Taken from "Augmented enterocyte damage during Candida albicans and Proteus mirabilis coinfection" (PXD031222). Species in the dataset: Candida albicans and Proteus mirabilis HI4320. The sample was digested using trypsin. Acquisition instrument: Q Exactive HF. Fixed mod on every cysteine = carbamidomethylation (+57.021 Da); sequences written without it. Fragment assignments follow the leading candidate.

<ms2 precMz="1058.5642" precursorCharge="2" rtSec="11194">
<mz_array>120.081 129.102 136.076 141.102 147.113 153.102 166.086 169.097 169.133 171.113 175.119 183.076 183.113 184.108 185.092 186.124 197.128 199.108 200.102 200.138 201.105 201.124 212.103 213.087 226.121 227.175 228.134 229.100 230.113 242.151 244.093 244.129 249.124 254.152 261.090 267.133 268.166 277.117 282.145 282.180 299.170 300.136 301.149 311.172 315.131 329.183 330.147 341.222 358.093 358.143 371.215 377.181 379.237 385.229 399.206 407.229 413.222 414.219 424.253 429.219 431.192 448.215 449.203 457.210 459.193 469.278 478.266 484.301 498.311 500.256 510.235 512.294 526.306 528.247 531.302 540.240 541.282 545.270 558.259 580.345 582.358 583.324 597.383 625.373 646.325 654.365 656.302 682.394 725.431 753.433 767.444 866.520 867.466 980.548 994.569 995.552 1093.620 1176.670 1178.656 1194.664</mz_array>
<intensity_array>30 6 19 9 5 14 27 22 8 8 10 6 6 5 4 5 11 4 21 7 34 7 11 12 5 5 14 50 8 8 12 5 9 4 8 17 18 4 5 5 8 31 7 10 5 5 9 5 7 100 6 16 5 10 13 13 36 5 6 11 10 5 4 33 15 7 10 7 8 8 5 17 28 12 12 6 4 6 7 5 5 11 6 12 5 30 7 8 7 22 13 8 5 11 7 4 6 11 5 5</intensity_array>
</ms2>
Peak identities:
166.086  y1
267.133  y2
197.128  b2
268.166  b3
399.206  b4
512.294  b5
625.373  b6
682.394  b7
753.433  b8
866.520  b9
249.124  y2-H2O
377.181  y3-H2O
448.215  y4-H2O
449.203  y4-NH3
1176.670  b12-H2O
169.133  a2
597.383  a6
242.151  int. LGA
299.170  int. ALN
300.136  int. PAM
301.149  int. AQT
311.172  int. NLT-H2O
329.183  int. NLT
330.147  int. TPM
358.143  int. PME
413.222  int. PAML
431.192  int. MEVA
457.210  int. PMEV
459.193  int. TPME
526.306  int. PAMLL
528.247  int. PMEVA
583.324  int. PAMLLG
656.302  int. PMEVAQ
120.081  imm. F
Best candidate: VPAMLLGALNLTPMEVAQTF
Confidence in the match: near certain, 99%
Other contenders: none found
PTMs: none; Molecular formula: C96H158N22O27S2; Theoretical neutral mass: 2115.1108 Da; Mass error: +1.4 ppm; Bond coverage: 10 of 19; From protein: Penicillin-binding protein 1B (mrcB, B4EUE0); Residues: 556-575; Organism: Proteus mirabilis; Observed mass: 2115.114 Da